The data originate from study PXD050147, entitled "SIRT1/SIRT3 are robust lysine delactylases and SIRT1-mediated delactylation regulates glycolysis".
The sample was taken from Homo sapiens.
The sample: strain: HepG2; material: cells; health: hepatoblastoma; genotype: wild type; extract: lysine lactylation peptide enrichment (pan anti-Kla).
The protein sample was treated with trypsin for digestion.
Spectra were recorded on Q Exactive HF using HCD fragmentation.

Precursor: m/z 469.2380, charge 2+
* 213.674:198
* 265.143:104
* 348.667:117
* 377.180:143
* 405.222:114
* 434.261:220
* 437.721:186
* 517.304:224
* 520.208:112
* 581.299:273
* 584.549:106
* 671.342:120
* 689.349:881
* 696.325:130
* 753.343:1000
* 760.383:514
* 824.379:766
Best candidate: LAGDM[+15.9949]K[+72.0211]SK [about even, 50%]; or LAGDM[+15.9949]KSK[+72.0211] [less likely, 25%]; or other [less likely, 25%]
Peak labels for the first candidate:
y5^2+	348.667
y6^2+	377.180
y3	434.261
GDM[+15.9949]K[+72.0211] internal	520.208
y4	581.299
y6-CH4SO	689.349
y5	696.325
y6	753.343
y7-CH4SO	760.383
y7	824.379